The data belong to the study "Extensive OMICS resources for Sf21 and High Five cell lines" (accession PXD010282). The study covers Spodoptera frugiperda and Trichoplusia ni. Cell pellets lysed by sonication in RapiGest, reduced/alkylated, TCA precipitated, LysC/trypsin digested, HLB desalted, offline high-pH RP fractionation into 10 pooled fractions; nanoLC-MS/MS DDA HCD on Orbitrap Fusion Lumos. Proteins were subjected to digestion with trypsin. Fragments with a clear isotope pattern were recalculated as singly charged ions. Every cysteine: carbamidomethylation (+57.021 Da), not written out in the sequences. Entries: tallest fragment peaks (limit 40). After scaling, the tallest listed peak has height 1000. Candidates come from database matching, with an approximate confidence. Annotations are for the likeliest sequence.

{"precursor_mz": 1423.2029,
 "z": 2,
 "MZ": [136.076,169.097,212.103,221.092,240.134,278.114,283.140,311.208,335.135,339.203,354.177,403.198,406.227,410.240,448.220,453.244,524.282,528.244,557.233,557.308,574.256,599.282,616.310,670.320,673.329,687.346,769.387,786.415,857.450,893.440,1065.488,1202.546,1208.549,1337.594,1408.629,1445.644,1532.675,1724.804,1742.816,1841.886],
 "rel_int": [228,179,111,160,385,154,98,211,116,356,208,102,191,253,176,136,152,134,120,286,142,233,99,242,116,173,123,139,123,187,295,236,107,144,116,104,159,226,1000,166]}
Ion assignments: imm Y at 136.08, internal PA at 169.10, internal NP at 212.10, internal GY at 221.09, internal PAA at 240.13, internal YN at 278.11, internal NPA at 283.14, internal GYN at 335.14, internal PAAV at 339.20, internal NPAA at 354.18, y4 at 406.23, internal PAAVA at 410.24, b4 at 448.22, b5-NH3 at 528.24, internal PAAVAF at 557.31, b6-NH3 at 599.28, b6 at 616.31, b7-NH3 at 670.32, b7 at 687.35, b8-NH3 at 769.39, b8 at 786.42, b9 at 857.45, y8 at 893.44, y10 at 1065.49, y11 at 1202.55, y13 at 1445.64, y14 at 1532.68, y16-H2O at 1724.80, y16 at 1742.82, y17 at 1841.89
Interpretation: IGYNPAAVAFVPISGWHGDNMLEASTK, probability 99%
PTMs: none; Monoisotopic mass: 2844.3905 Da; Intensity explained: 83%; Order not fixed by the main ion series: I1-N4, P5-A6, P12-I13, G15-W16, G18-D19, N20-E23, A24-K27